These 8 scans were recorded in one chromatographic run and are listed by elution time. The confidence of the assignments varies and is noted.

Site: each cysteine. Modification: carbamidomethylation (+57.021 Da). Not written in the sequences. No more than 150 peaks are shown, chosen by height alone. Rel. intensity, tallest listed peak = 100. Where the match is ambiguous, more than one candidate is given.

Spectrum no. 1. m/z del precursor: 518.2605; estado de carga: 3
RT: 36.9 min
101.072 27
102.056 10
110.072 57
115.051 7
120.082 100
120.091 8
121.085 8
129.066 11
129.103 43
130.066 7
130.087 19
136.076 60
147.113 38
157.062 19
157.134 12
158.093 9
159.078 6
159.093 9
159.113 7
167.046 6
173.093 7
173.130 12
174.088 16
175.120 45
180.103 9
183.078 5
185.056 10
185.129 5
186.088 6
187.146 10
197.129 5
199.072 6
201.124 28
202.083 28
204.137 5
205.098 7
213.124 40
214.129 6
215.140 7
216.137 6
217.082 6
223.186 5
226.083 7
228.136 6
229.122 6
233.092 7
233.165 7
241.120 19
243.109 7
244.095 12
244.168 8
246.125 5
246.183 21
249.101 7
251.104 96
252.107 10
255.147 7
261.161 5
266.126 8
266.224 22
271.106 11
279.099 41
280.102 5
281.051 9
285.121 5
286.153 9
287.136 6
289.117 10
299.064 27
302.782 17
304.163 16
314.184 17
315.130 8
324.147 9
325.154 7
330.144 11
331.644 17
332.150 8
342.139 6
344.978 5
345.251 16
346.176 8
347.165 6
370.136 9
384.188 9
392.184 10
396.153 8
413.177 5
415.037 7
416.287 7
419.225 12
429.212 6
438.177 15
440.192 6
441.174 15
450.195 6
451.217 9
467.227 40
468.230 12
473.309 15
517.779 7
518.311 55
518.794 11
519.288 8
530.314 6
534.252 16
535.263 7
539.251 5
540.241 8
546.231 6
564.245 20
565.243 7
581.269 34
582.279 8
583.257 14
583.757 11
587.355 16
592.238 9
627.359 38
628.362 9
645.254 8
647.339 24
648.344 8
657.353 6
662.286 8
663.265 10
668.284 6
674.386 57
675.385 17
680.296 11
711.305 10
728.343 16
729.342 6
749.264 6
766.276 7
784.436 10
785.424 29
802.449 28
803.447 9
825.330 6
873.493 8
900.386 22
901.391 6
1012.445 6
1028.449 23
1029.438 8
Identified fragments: 147.113 is y1 +K | 246.183 is y2 +V | 345.251 is y3 +V | 173.130 is y3^2+ | 416.287 is y4 +A | 473.309 is y5 +G | 587.355 is y6 +N | 674.386 is y7 +S | 802.449 is y8 +Q | 279.099 is b2 +N(deam)Y | 392.184 is b3 +I | 680.296 is b6 +SNS | 129.103 is y1-H2O | 130.087 is y1-NH3 | 784.436 is y8-H2O | 785.424 is y8-NH3 | 662.286 is b6-H2O | 663.265 is b6-NH3 | 251.104 is a2 | 228.136 is internal GAV | 243.109 is internal NGA | 271.106 is internal SNS-H2O | 287.136 is internal SAQ | 289.117 is internal SNS | 330.144 is internal QSN | 101.072 is immonium Q | 136.076 is immonium Y | 252.107 is a2 isotope | 280.102 is b2 isotope | 675.385 is y7 isotope | 803.447 is y8 isotope
Candidate peptides:
1. N(deam)YISNSAQSNGAVVK, 95%
Mods: deamidation on N1
Matched intensity: 32%
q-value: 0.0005
Order taken from the database: N1-Y2, S4-S6

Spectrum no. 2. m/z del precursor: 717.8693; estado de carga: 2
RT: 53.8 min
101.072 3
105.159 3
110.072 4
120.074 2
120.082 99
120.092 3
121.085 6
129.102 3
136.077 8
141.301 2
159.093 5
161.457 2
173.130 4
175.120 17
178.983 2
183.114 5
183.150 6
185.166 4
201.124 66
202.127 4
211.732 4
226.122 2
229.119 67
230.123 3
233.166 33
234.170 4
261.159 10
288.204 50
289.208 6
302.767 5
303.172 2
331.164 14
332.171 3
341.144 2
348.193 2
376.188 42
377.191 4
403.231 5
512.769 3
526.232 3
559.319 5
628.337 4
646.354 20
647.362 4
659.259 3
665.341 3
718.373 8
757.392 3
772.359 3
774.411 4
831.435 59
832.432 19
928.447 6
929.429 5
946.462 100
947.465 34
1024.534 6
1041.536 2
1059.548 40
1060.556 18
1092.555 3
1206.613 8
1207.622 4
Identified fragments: 175.120 is y1 +R | 288.204 is y2 +I | 403.231 is y3 +D | 559.319 is y4 +K(fo) | 646.354 is y5 +S | 774.411 is y6 +Q | 831.435 is y7 +G | 946.462 is y8 +D | 1059.548 is y9 +I | 1206.613 is y10 +F | 229.119 is b2 +DL | 376.188 is b3 +F | 628.337 is y5-H2O | 757.392 is y6-NH3 | 928.447 is y8-H2O | 929.429 is y8-NH3 | 1041.536 is y9-H2O | 772.359 is b7-NH3 | 201.124 is a2 | 348.193 is a3 | 233.166 is internal LF-CO | 261.159 is internal LF | 101.072 is immonium Q | 120.082 is immonium F | 121.085 is immonium F isotope | 202.127 is a2 isotope | 230.123 is b2 isotope | 234.170 is internal LF-CO isotope | 289.208 is y2 isotope | 377.191 is b3 isotope | 647.362 is y5 isotope | 832.432 is y7 isotope | 947.465 is y8 isotope | 1060.556 is y9 isotope | 1207.622 is y10 isotope
Candidate peptides:
1. DLFIDGQSK(fo)DIR, 90%
Mods: formylation on K9
Matched intensity: 87%
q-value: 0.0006
Order taken from the database: D1-L2

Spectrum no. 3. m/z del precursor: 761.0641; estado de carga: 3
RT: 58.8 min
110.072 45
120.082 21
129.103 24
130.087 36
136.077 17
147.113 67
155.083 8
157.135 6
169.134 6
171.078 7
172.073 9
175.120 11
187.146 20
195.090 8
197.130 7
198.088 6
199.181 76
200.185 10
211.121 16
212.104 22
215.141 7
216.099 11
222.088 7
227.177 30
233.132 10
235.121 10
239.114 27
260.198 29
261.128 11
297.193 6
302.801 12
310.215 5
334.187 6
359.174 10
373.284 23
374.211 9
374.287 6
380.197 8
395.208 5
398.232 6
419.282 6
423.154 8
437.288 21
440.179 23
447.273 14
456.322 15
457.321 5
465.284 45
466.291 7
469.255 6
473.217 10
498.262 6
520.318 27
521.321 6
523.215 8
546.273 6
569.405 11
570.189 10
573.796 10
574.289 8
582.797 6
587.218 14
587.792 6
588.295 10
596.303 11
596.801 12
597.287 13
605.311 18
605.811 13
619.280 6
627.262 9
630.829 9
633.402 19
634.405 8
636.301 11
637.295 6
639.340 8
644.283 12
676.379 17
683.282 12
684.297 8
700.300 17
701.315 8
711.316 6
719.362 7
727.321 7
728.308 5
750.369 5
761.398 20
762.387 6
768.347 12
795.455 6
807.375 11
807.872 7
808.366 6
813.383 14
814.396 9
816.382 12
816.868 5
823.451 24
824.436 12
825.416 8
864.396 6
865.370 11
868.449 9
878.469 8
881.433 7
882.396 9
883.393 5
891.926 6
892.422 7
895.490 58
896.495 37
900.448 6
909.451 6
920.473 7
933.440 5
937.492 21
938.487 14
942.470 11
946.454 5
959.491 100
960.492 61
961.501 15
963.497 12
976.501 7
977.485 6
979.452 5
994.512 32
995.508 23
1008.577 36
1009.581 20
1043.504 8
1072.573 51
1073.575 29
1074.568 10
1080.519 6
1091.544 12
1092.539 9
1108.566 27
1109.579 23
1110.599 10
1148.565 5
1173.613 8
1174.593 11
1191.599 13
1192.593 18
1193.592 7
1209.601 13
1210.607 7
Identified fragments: 147.113 is y1 +K | 260.198 is y2 +I | 373.284 is y3 +L | 187.146 is y3^2+ | 520.318 is y4 +M(ox) | 633.402 is y5 +I | 959.491 is y8 +DND(-h2o) | 1072.573 is y9 +L | 1173.613 is y10 +T | 977.485 is y17^2+ | 227.177 is b2 +II | 465.284 is b4 +TH | 676.379 is b6 +PN | 823.451 is b7 +F | 937.492 is b8 +N | 469.255 is b8^2+ | 994.512 is b9 +G | 1108.566 is b10 +N | 1209.601 is b11 +T | 605.311 is b11^2+ | 719.362 is b13^2+ +LD | 881.433 is b16^2+ +ND(-h2o)I | 129.103 is y1-H2O | 130.087 is y1-NH3 | 456.322 is y4-CH4SO | 569.405 is y5-CH4SO | 895.490 is y8-CH4SO | 942.470 is y8-NH3 | 1008.577 is y9-CH4SO | 900.448 is y16-NH3^2+ | 310.215 is b3-H2O | 447.273 is b4-H2O | 920.473 is b8-NH3 | 976.501 is b9-H2O | 1091.544 is b10-NH3 | 546.273 is b10-NH3^2+ | 1191.599 is b11-H2O | 1192.593 is b11-NH3 | 596.303 is b11-H2O^2+ | 596.801 is b11-NH3^2+ | 816.382 is b15-NH3^2+ | 199.181 is a2 | 437.288 is a4 | 795.455 is a7 | 172.073 is internal NG | 197.130 is internal IT-H2O | 198.088 is internal NT-H2O | 211.121 is internal TH-CO | 212.104 is internal PN | 215.141 is internal IT | 216.099 is internal NT | 233.132 is internal IM(ox)-CO | 235.121 is internal HP | 239.114 is internal TH | 261.128 is internal IM(ox) | 359.174 is internal PNF | 374.211 is internal IM(ox)L | 440.179 is internal LDND(-h2o) | 473.217 is internal PNFN | 644.283 is internal PNFNGN | 110.072 is immonium H | 120.082 is immonium F | 200.185 is a2 isotope | 374.287 is y3 isotope | 457.321 is y4-CH4SO isotope | 466.291 is b4 isotope | 521.321 is y4 isotope | 605.811 is b11^2+ isotope | 634.405 is y5 isotope | 896.495 is y8-CH4SO isotope | 960.492 is y8 isotope | 961.501 is y8 2nd isotope | 995.508 is b9 isotope | 1009.581 is y9-CH4SO isotope | 1073.575 is y9 isotope | 1092.539 is b10-NH3 isotope | 1109.579 is b10 isotope | 1193.592 is b11-NH3 isotope | 1210.607 is b11 isotope
Candidate peptides:
1. IITHPNFNGNTLDND(-h2o)IM(ox)LIK, 65%
2. IITHPNFNGNTLD(-h2o)NDIM(ox)LIK, 20%
The doubt is over which residue is modified.
Taxon: Sus scrofa

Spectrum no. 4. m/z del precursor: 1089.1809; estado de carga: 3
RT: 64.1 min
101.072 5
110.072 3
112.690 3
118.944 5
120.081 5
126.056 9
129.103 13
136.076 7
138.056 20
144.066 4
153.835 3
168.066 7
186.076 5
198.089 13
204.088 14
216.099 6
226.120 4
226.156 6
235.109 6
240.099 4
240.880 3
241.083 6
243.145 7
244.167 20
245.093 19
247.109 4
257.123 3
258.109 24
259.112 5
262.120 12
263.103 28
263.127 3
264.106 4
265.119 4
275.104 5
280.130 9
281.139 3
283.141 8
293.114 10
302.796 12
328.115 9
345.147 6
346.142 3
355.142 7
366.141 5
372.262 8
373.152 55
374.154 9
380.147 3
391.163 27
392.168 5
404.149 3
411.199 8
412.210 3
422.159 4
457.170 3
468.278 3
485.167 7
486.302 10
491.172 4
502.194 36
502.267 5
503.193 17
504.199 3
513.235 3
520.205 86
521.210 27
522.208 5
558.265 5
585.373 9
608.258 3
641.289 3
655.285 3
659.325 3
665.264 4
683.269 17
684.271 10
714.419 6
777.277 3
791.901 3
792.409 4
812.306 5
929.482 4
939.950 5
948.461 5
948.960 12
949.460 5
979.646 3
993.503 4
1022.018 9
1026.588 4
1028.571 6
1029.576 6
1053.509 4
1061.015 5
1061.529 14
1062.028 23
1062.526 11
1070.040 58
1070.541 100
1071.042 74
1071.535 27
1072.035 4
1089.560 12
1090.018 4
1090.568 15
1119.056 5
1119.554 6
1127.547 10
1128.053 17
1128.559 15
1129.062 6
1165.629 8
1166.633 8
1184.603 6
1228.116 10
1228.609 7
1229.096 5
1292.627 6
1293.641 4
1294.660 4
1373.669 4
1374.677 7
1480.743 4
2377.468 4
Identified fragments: 244.167 is y2 +PK | 372.262 is y3 +K | 486.302 is y4 +N | 585.373 is y5 +V | 714.419 is y6 +E | 1028.571 is y9 +SNL | 1165.629 is y10 +H | 1294.660 is y11 +E | 1480.743 is y12 +W | 1070.040 is y18^2+ | 1127.547 is y19^2+ +D | 1373.669 is y23^2+ | 263.103 is b2 +(fo)-FS | 391.163 is b3 +Q | 520.205 is b4 +E | 683.269 is b5 +Y | 812.306 is b6 +E | 129.103 is y1-H2O | 226.156 is y2-H2O | 1061.015 is y18-H2O^2+ | 1061.529 is y18-NH3^2+ | 1119.056 is y19-NH3^2+ | 245.093 is b2-H2O | 373.152 is b3-H2O | 502.194 is b4-H2O | 665.264 is b5-H2O | 235.109 is a2 | 198.089 is internal SQ-H2O | 216.099 is internal SQ | 240.099 is internal QE-H2O | 243.145 is internal NK | 257.123 is internal QQ | 258.109 is internal QE | 265.119 is internal EY-CO | 275.104 is internal EY-H2O | 283.141 is internal PGQ | 293.114 is internal EY | 380.147 is internal YES | 404.149 is internal EYE-H2O | 411.199 is internal PGQQ | 422.159 is internal EYE | 558.265 is internal PGQQF | 101.072 is immonium Q | 110.072 is immonium H | 120.081 is immonium F | 136.076 is immonium Y | 259.112 is internal QE isotope | 264.106 is b2 isotope | 374.154 is b3-H2O isotope | 392.168 is b3 isotope | 503.193 is b4-H2O isotope | 504.199 is b4-H2O 2nd isotope | 521.210 is b4 isotope | 684.271 is b5 isotope | 1029.576 is y9 isotope | 1062.028 is y18-NH3^2+ isotope | 1062.526 is y18-NH3^2+ 2nd isotope | 1070.541 is y18^2+ isotope | 1071.042 is y18^2+ 2nd isotope | 1071.535 is y18^2+ 3rd isotope | 1119.554 is y19-NH3^2+ isotope | 1128.053 is y19^2+ isotope | 1128.559 is y19^2+ 2nd isotope | 1129.062 is y19^2+ 3rd isotope | 1166.633 is y10 isotope
Candidate peptides:
1. (fo)-FSQEYESIDPGQQFTWEHSNLEVNKPK, 90%
Mods: formylation on the N-terminus
Matched intensity: 74%
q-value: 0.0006
Order taken from the database: F1-S2, S7-I8, P10-T15, S19-L21, P26-K27

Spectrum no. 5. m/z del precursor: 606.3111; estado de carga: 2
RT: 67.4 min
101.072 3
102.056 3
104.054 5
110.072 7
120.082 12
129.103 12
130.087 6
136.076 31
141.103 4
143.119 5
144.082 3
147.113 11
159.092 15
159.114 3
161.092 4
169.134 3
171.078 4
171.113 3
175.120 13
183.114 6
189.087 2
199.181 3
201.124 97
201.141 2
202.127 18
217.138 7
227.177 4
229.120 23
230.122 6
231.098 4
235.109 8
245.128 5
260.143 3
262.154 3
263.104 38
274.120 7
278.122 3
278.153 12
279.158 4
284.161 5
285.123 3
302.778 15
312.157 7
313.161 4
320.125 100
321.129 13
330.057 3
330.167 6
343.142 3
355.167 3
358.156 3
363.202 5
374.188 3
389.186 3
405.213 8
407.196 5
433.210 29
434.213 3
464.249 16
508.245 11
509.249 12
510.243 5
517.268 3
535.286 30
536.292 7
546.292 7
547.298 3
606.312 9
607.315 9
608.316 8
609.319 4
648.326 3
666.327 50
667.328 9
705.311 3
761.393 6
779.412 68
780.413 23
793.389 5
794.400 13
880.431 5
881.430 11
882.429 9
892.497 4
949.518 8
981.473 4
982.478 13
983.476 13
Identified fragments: 175.120 is y1 +R | 262.154 is y2 +S | 363.202 is y3 +T | 464.249 is y4 +T | 535.286 is y5 +A | 666.327 is y6 +M | 779.412 is y7 +L | 892.497 is y8 +I | 949.518 is y9 +G | 263.104 is b2 +(fo)-AY | 320.125 is b3 +G | 433.210 is b4 +I | 546.292 is b5 +L | 245.128 is y2-NH3 | 235.109 is a2 | 405.213 is a4 | 606.312 is p^2+ | 143.119 is internal GI-CO | 161.092 is internal TS-CO | 171.078 is internal TS-H2O | 171.113 is internal GI | 189.087 is internal TS | 199.181 is internal IL-CO | 227.177 is internal IL | 104.054 is immonium M | 136.076 is immonium Y | 321.129 is b3 isotope | 434.213 is b4 isotope | 536.292 is y5 isotope | 547.298 is b5 isotope | 667.328 is y6 isotope | 780.413 is y7 isotope
Candidate peptides:
1. (fo)-AYGILMATTSR, 85%
Mods: formylation on the N-terminus
Matched intensity: 52%
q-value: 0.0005
Order taken from the database: A1-Y2

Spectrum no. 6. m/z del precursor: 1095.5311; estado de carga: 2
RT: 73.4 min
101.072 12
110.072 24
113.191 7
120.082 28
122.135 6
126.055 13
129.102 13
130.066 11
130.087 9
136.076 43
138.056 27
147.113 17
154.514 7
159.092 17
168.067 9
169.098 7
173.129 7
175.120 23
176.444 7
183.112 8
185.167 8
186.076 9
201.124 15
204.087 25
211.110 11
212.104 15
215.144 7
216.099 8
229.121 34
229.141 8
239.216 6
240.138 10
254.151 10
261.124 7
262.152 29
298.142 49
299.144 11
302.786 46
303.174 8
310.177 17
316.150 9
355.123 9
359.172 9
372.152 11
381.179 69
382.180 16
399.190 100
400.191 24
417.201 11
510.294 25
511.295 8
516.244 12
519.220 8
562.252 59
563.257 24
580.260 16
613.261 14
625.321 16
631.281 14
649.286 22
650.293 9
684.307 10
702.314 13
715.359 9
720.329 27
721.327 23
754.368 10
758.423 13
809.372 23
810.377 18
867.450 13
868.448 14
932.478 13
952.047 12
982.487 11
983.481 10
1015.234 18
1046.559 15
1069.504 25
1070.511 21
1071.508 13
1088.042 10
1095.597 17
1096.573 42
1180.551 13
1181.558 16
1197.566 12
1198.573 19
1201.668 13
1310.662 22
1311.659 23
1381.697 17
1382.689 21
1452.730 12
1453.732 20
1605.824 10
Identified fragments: 147.113 is y1 +K | 310.177 is y2 +Y | 510.294 is y4 +SL | 625.321 is y5 +D | 754.368 is y6 +E | 867.450 is y7 +L | 982.487 is y8 +D | 1069.504 is y9 +S | 1197.566 is y10 +Q | 1310.662 is y11 +L | 1381.697 is y12 +A | 1452.730 is y13 +A | 229.121 is b2 +(fo)-SL | 316.150 is b3 +S | 417.201 is b4 +T | 580.260 is b5 +Y | 809.372 is b8 +SAA | 129.102 is y1-H2O | 130.087 is y1-NH3 | 1180.551 is y10-NH3 | 211.110 is b2-H2O | 298.142 is b3-H2O | 399.190 is b4-H2O | 562.252 is b5-H2O | 649.286 is b6-H2O | 720.329 is b7-H2O | 201.124 is a2 | 216.099 is internal QS | 101.072 is immonium Q | 136.076 is immonium Y | 299.144 is b3-H2O isotope | 400.191 is b4-H2O isotope | 511.295 is y4 isotope | 563.257 is b5-H2O isotope | 650.293 is b6-H2O isotope | 721.327 is b7-H2O isotope | 810.377 is b8 isotope | 868.448 is y7 isotope | 983.481 is y8 isotope | 1070.511 is y9 isotope | 1071.508 is y9 2nd isotope | 1181.558 is y10-NH3 isotope | 1311.659 is y11 isotope | 1453.732 is y13 isotope
Candidate peptides:
1. (fo)-SLSTYSAAALQSDLEDSLYK, 90%
Mods: formylation on the N-terminus
Matched intensity: 54%
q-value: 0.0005
Order taken from the database: S1-L2, S6-A7, S17-L18

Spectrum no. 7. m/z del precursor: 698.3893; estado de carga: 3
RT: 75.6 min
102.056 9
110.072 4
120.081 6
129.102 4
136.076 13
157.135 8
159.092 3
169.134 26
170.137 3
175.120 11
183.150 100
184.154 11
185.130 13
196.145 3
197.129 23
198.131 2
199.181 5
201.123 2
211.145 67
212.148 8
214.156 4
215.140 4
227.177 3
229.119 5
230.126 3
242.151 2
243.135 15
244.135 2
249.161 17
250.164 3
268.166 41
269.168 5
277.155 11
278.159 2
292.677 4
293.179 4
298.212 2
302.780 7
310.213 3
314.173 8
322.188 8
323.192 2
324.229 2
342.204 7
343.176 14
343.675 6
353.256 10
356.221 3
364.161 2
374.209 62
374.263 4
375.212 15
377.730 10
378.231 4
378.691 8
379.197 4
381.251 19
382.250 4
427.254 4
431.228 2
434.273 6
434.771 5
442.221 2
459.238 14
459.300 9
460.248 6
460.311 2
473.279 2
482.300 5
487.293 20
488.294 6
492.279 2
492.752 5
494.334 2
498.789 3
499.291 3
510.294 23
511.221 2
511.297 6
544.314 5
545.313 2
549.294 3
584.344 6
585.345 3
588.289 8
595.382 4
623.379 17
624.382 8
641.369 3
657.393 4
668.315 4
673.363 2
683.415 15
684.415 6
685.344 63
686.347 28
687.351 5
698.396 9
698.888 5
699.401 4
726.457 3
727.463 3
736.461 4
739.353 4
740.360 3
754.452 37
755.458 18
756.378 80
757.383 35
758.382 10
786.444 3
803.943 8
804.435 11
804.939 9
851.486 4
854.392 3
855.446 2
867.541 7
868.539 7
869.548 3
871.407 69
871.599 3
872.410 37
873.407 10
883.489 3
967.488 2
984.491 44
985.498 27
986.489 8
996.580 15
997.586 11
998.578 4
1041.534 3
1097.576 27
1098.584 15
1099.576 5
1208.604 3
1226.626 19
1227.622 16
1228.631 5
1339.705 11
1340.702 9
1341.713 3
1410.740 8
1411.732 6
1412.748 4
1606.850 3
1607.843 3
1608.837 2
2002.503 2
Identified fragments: 175.120 is y1 +R | 322.188 is y2 +F | 230.126 is y3^2+ +H | 588.289 is y4 +E | 685.344 is y5 +P | 343.176 is y5^2+ | 756.378 is y6 +A | 378.691 is y6^2+ | 871.407 is y7 +D | 984.491 is y8 +L | 492.752 is y8^2+ | 1097.576 is y9 +L | 549.294 is y9^2+ | 1226.626 is y10 +E | 1339.705 is y11 +L | 1410.740 is y12 +A | 1606.850 is y14 +PV | 803.943 is y14^2+ | 211.145 is b2 +PI | 374.209 is b3 +Y | 487.293 is b4 +L | 584.344 is b5 +P | 683.415 is b6 +V | 754.452 is b7 +A | 867.541 is b8 +L | 996.580 is b9 +E | 442.221 is y3-NH3 | 668.315 is y5-NH3 | 739.353 is y6-NH3 | 854.392 is y7-NH3 | 1208.604 is y10-H2O | 183.150 is a2 | 459.300 is a4 | 726.457 is a7 | 157.135 is internal AL-CO | 169.134 is internal PV-CO | 185.130 is internal AL | 197.129 is internal PV | 199.181 is internal LL-CO | 201.123 is internal LD-CO | 215.140 is internal LE-CO | 227.177 is internal LL | 229.119 is internal LD | 243.135 is internal LE | 249.161 is internal IY-CO | 268.166 is internal PVA | 277.155 is internal IY | 310.213 is internal LPV | 314.173 is internal ALE | 342.204 is internal LLD | 356.221 is internal LEL | 364.161 is internal PEH | 381.251 is internal LPVA | 427.254 is internal ALEL | 473.279 is internal YLPV | 510.294 is internal PVALE | 623.379 is internal PVALEL | 102.056 is immonium E | 110.072 is immonium H | 120.081 is immonium F | 136.076 is immonium Y | 170.137 is internal PV-CO isotope | 184.154 is a2 isotope | 198.131 is internal PV isotope | 212.148 is b2 isotope | 244.135 is internal LE isotope | 250.164 is internal IY-CO isotope | 269.168 is internal PVA isotope | 278.159 is internal IY isotope | 323.192 is y2 isotope | 343.675 is y5^2+ isotope | 375.212 is b3 isotope | 382.250 is internal LPVA isotope | 488.294 is b4 isotope | 511.297 is internal PVALE isotope | 585.345 is b5 isotope | 624.382 is internal PVALEL isotope | 684.415 is b6 isotope | 686.347 is y5 isotope | 687.351 is y5 2nd isotope | 727.463 is a7 isotope | 740.360 is y6-NH3 isotope | 755.458 is b7 isotope | 757.383 is y6 isotope | 758.382 is y6 2nd isotope | 868.539 is b8 isotope | 869.548 is b8 2nd isotope | 872.410 is y7 isotope | 873.407 is y7 2nd isotope | 985.498 is y8 isotope | 997.586 is b9 isotope | 1098.584 is y9 isotope | 1227.622 is y10 isotope | 1228.631 is y10 2nd isotope | 1340.702 is y11 isotope | 1341.713 is y11 2nd isotope | 1411.732 is y12 isotope | 1412.748 is y12 2nd isotope | 1607.843 is y14 isotope | 1608.837 is y14 2nd isotope
Candidate peptides:
1. PIYLPVALELLDAPEHFR, 99%
Mods: none
Matched intensity: 86%
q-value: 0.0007
Order taken from the database: P1-I2

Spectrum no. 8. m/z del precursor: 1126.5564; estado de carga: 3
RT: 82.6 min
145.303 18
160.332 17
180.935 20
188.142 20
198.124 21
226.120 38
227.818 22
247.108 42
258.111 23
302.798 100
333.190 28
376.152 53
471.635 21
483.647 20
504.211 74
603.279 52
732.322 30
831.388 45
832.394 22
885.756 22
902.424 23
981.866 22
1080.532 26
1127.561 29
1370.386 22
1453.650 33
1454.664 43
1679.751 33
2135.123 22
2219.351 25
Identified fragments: 333.190 is y3 +ASR | 1453.650 is y12 | 247.108 is b2 +(fo)-FA | 376.152 is b3 +E | 504.211 is b4 +Q | 603.279 is b5 +V | 732.322 is b6 +E | 831.388 is b7 +V | 902.424 is b8 +A | 198.124 is internal PQ-CO | 226.120 is internal PQ | 258.111 is internal EQ | 832.394 is b7 isotope | 1454.664 is y12 isotope
Candidate peptides:
1. (fo)-FAEQVEVAIEALSANVPQPFEENEFIDASR, 40%

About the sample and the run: The study covers Mus musculus and Rattus norvegicus. The protein sample was treated with trypsin for digestion. Fragmentation method: HCD.